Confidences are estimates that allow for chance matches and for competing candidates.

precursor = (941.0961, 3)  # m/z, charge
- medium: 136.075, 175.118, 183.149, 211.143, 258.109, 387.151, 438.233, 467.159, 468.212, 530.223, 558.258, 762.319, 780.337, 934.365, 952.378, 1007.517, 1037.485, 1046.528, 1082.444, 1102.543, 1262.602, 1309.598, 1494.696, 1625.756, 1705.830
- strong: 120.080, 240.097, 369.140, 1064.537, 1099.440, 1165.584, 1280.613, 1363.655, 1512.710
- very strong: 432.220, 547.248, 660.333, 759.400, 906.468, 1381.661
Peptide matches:
1. EQEVFM(ox)GDFPLMTDTGTFVIN(deam)GAER (confidence 99%)
Chemical formula: C123H185N29O43S2
Calculated monoisotopic mass: 2820.2622 Da
Explained intensity: 90%
Cleavages seen: 16 of 24
Protein match: DNA-directed RNA polymerase subunit beta (rpoB, Q932F8)
Protein positions: 108-132
Neutral mass: 2820.266 Da
Labelled peaks:
175.118	y1
432.220	y4
547.248	y5
660.333	y6
759.400	y7
906.468	y8
1007.517	y9
1064.537	y10
1165.584	y11
1280.613	y12
1381.661	y13
1512.710	y14
258.109	b2
387.151	b3
952.378	b8
1099.440	b9
530.223	y5-NH3
1046.528	y10-H2O
1262.602	y12-H2O
1363.655	y13-H2O
1494.696	y14-H2O
240.097	b2-H2O
369.140	b3-H2O
468.212	b4-H2O
762.319	b6-H2O
934.365	b8-H2O
183.149	internal PL-CO
211.143	internal PL
467.159	internal FM(ox)GD
558.258	internal PLMTD
120.080	imm. F

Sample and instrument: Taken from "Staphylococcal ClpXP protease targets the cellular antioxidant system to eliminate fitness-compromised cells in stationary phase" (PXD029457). The biological source of the sample is Staphylococcus aureus. The proteins were cleaved with trypsin. Instrument used: Orbitrap Fusion Lumos.